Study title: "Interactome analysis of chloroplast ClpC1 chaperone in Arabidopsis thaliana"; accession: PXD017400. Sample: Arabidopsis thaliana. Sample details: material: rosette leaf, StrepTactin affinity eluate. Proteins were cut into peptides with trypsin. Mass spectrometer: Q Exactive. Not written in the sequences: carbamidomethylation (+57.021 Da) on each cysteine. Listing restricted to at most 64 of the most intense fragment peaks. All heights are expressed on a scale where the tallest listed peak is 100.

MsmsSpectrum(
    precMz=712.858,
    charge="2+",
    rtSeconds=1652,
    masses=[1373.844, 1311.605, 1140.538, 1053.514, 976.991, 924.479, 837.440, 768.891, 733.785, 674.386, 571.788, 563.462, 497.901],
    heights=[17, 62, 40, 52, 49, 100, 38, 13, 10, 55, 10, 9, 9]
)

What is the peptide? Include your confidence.
IGNSESYGSELLR [0.99]

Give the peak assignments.
y8 924.479; y12 1311.605; y6 674.386; y9 1053.514; y10 1140.538; y7 837.440

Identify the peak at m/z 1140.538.
The peak at m/z 1140.538 is y10: the last 10 residues (SESYGSELLR), charge 1+.